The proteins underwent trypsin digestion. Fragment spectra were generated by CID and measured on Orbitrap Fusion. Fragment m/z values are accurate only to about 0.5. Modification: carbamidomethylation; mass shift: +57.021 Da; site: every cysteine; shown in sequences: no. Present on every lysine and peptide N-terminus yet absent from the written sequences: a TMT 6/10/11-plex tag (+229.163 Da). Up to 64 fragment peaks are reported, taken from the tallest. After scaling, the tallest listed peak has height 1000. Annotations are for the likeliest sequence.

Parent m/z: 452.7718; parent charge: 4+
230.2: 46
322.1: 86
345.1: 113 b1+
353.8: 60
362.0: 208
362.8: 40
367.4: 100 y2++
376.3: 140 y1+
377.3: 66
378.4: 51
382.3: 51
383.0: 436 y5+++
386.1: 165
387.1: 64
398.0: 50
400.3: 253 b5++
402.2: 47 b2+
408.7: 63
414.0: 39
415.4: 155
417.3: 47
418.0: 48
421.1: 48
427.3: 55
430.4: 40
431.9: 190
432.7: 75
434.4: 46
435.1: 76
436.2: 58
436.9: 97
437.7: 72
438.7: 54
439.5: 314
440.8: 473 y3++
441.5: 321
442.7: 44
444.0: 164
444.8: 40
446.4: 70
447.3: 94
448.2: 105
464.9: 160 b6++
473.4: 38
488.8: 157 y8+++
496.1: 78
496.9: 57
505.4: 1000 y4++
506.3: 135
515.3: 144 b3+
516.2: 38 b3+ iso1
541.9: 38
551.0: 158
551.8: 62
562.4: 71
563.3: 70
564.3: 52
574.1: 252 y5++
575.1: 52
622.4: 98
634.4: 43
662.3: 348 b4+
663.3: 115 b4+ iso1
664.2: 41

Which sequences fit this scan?
DGLFHEFKK
Estimated confidence: near certain, 99%

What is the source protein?
Msx2-interacting protein (SPEN, Q96T58), residues 353 to 361.

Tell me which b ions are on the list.
b1, b2, b3, b4, b5 and b6.

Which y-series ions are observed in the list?
y1, y2, y3, y4, y5 and y8.